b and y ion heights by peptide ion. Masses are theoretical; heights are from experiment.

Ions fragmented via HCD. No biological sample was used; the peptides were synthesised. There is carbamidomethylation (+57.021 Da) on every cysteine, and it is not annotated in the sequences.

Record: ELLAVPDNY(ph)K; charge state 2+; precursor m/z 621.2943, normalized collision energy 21
147.113 / 3 y1
243.134 / 16 b2
356.218 / 8 b3
427.255 / 18 b4
500.231 / 8 y8++
526.324 / 22 b5
716.265 / 100 y5
815.333 / 20 y6
886.371 / 20 y7
999.455 / 8 y8

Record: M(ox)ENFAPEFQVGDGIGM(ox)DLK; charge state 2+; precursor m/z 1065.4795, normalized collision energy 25
260.197 / 3 y2
277.085 / 11 b2
375.224 / 2 y3
391.128 / 11 b3
538.197 / 29 b4
579.281 / 14 y5
609.234 / 55 b5
749.386 / 13 y7
761.366 / 13 y14++
796.885 / 6 y15++
835.329 / 3 b7
864.413 / 3 y8
870.419 / 2 y16++
921.435 / 27 y9
927.441 / 5 y17++
982.398 / 4 b8
1020.503 / 14 y10
1110.456 / 5 b9
1148.562 / 10 y11
1209.525 / 9 b10
1295.630 / 10 y12
1381.573 / 2 b12
1424.673 / 2 y13
1521.725 / 100 y14
1551.678 / 3 b14
1592.762 / 15 y15
1739.831 / 3 y16

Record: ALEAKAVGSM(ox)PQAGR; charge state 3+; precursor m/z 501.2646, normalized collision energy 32
175.119 / 3 y1
185.128 / 16 b2
232.140 / 3 y2
264.648 / 19 y5++
303.178 / 10 y3
314.171 / 4 b3
338.166 / 2 y6++
385.208 / 3 b4
431.236 / 7 y4
513.303 / 2 b5
528.289 / 100 y5
559.293 / 4 y11++
584.340 / 4 b6
594.811 / 4 y12++
659.333 / 7 y13++
675.324 / 2 y6
683.409 / 3 b7
740.430 / 3 b8
762.356 / 2 y7
819.378 / 10 y8
827.462 / 5 b9
918.446 / 5 y9
974.498 / 1 b10
989.483 / 5 y10

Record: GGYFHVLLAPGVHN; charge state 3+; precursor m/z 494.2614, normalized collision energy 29
133.061 / 7 y1
262.135 / 87 y5++
270.120 / 37 y2
297.653 / 8 y6++
354.195 / 8 y7++
410.737 / 7 y8++
426.210 / 20 y4
523.262 / 100 y5
528.287 / 14 b10++
562.241 / 5 b5
594.299 / 26 y6
661.309 / 18 b6
707.383 / 15 y7
774.393 / 40 b7
820.468 / 7 y8
887.477 / 26 b8
958.515 / 9 b9

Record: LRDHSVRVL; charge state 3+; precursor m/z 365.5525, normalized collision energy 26
132.102 / 5 y1
231.170 / 1 y2
261.643 / 46 b4++
270.192 / 2 b2
287.190 / 4 y5++
305.159 / 17 b5++
354.693 / 2 b6++
355.719 / 8 y6++
385.219 / 18 b3
387.271 / 25 y3
413.233 / 3 y7++
432.744 / 11 b7++
482.278 / 7 b8++
486.340 / 46 y4
491.283 / 20 y8++
522.278 / 23 b4
573.372 / 100 y5
609.310 / 3 b5

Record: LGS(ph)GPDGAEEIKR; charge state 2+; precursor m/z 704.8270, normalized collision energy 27
175.119 / 46 y1
303.214 / 21 y2
338.111 / 17 b3
416.298 / 18 y3
507.764 / 23 y9++
536.275 / 95 y10++
545.341 / 16 y4
607.212 / 28 b6
619.774 / 28 y11++
674.383 / 33 y5
745.420 / 20 y6
802.442 / 100 y7
917.469 / 21 y8
1014.521 / 37 y9
1071.543 / 39 y10

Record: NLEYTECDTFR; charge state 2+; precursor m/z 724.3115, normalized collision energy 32
175.119 / 11 y1
228.134 / 71 b2
322.187 / 5 y2
357.177 / 44 b3
423.235 / 25 y3
464.695 / 1 y7++
520.240 / 3 b4
538.262 / 9 y4
621.288 / 3 b5
698.293 / 31 y5
827.335 / 31 y6
910.361 / 2 b7
928.383 / 69 y7
1091.446 / 100 y8
1220.489 / 79 y9

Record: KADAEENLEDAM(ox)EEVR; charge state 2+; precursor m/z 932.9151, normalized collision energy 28
175.119 / 43 y1
200.139 / 14 b2
274.187 / 57 y2
315.166 / 57 b3
386.203 / 29 b4
403.230 / 29 y3
515.246 / 57 b5
532.273 / 29 y4
644.289 / 57 b6
679.308 / 14 y5
750.345 / 100 y6
758.332 / 29 b7
865.372 / 86 y7
871.416 / 43 b8
994.415 / 100 y8
1000.458 / 43 b9
1107.499 / 43 y9
1115.485 / 57 b10
1221.542 / 57 y10
1350.584 / 29 y11

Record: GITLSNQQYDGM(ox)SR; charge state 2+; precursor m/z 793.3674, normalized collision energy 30
171.113 / 21 b2
175.119 / 9 y1
262.151 / 15 y2
272.160 / 100 b3
385.245 / 9 b4
466.208 / 51 y4
581.235 / 39 y5
708.315 / 16 y12++
744.298 / 82 y6
872.357 / 64 y7
1000.415 / 34 y8
1114.458 / 48 y9
1201.490 / 98 y10
1314.574 / 15 y11

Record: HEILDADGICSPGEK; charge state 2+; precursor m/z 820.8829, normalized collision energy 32
147.113 / 5 y1
267.109 / 100 b2
276.155 / 4 y2
333.177 / 6 y3
380.193 / 39 b3
426.198 / 2 b8++
430.230 / 68 y4
482.740 / 1 b9++
493.277 / 12 b4
517.262 / 25 y5
608.304 / 16 b5
677.292 / 25 y6
679.341 / 7 b6
790.376 / 3 y7
794.368 / 11 b7
847.398 / 30 y8
851.389 / 10 b8
962.425 / 12 y9
964.473 / 11 b9
1033.462 / 24 y10
1124.504 / 5 b10
1148.489 / 27 y11
1211.536 / 7 b11
1261.573 / 32 y12
1365.610 / 1 b13
1374.657 / 40 y13
1494.653 / 2 b14
1503.700 / 13 y14

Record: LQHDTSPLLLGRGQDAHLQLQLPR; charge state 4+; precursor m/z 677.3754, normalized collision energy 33
175.119 / 15 y1
242.150 / 43 b2
272.172 / 22 y2
379.209 / 28 b3
385.256 / 13 y3
390.188 / 4 b7++
434.274 / 3 y7++
494.236 / 10 b4
502.804 / 21 y8++
511.287 / 2 y13+++
513.314 / 38 y4
538.322 / 62 y9++
595.283 / 7 b5
605.683 / 2 y16+++
613.987 / 22 b17+++
626.398 / 66 y5
651.682 / 9 b18+++
659.865 / 3 y11++
675.729 / 35 y18+++
682.315 / 9 b6
688.376 / 10 y12++
694.368 / 14 b19+++
704.739 / 14 y19+++
732.062 / 2 b20+++
738.422 / 27 y20+++
754.457 / 100 y6
766.426 / 3 y13++
776.764 / 38 y21+++
794.937 / 16 y14++
812.443 / 3 b22+++
816.429 / 37 b15++
822.451 / 68 y22+++
851.479 / 21 y15++
851.947 / 40 b16++
867.541 / 82 y7
892.452 / 7 b8
908.021 / 17 y16++
920.477 / 10 b17++
964.563 / 8 y17++
1004.600 / 13 y8
1013.089 / 43 y18++
1056.605 / 16 y19++
1075.637 / 12 y9
1107.129 / 25 y20++
1164.643 / 20 y21++

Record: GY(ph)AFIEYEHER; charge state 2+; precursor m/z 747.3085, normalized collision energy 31
175.119 / 11 y1
301.058 / 54 b2
304.162 / 8 y2
372.096 / 99 b3
431.688 / 2 y6++
441.220 / 20 y3
488.230 / 8 y7++
519.164 / 34 b4
561.764 / 8 y8++
570.263 / 18 y4
597.283 / 15 y9++
632.248 / 7 b5
718.798 / 1 y10++
733.326 / 49 y5
761.291 / 3 b6
862.369 / 100 y6
975.453 / 68 y7
1122.521 / 32 y8
1190.455 / 1 b9
1193.559 / 13 y9